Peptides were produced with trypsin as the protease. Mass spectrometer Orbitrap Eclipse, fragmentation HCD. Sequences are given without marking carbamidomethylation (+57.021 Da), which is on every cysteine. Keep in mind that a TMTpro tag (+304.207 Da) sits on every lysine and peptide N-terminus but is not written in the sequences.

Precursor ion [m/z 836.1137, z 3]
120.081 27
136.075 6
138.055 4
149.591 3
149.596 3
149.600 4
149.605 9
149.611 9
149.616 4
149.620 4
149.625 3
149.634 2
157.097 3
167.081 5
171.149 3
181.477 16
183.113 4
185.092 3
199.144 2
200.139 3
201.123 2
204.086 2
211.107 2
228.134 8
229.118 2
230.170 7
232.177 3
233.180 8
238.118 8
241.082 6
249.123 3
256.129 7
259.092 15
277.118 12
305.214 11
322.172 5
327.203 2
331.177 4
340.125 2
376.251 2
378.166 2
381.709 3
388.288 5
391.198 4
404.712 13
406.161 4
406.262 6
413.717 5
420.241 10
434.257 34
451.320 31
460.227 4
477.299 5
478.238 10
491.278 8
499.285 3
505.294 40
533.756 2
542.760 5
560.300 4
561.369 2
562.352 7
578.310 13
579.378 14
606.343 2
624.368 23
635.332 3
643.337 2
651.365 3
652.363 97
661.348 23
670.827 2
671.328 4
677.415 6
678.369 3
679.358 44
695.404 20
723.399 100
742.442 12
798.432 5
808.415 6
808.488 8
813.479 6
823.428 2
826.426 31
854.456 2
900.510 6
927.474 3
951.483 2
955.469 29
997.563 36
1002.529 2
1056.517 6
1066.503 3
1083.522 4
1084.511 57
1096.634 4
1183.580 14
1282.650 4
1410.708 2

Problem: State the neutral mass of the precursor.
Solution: 2505.319 Da, obtained as 3 × (m/z − 1.00728).

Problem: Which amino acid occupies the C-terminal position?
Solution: Lysine (K).

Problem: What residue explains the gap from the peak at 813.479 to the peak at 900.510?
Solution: Between the peaks lies a gap of 87.031, matching serine (S), for which the residue mass is 87.032.

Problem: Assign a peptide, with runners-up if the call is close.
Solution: N(+0.98)ASTFEEVVQVPSAYQK
Probability: 0.99
Next best: -

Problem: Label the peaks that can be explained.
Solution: 120.081 F immonium, 136.075 Y immonium, 238.118 internal-PSA-H2O, 256.129 internal-PSA, 305.214 whole tag, 327.203 internal-VVQ, 378.166 internal-TFE, 406.161 internal-FEE, 420.241 b1, 451.320 y1, 491.278 b2, 499.285 y6 2+, 560.300 b3-H2O, 561.369 y2-H2O, 562.352 y2-NH3, 578.310 b3, 579.378 y2, 651.365 a4, 661.348 b4-H2O, 679.358 b4, 742.442 y3, 798.432 a5, 808.415 b5-H2O, 813.479 y4, 826.426 b5, 900.510 y5, 927.474 a6, 955.469 b6, 997.563 y6, 1056.517 a7, 1066.503 b7-H2O, 1084.511 b7, 1096.634 y7, 1183.580 b8, 1282.650 b9, 1410.708 b10

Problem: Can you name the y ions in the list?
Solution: y1, y2, y3, y4, y5, y6 and y7.

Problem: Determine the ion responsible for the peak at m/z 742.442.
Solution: The signal at m/z 742.442 corresponds to y3, namely the last 3 residues (YQK), charge 1+.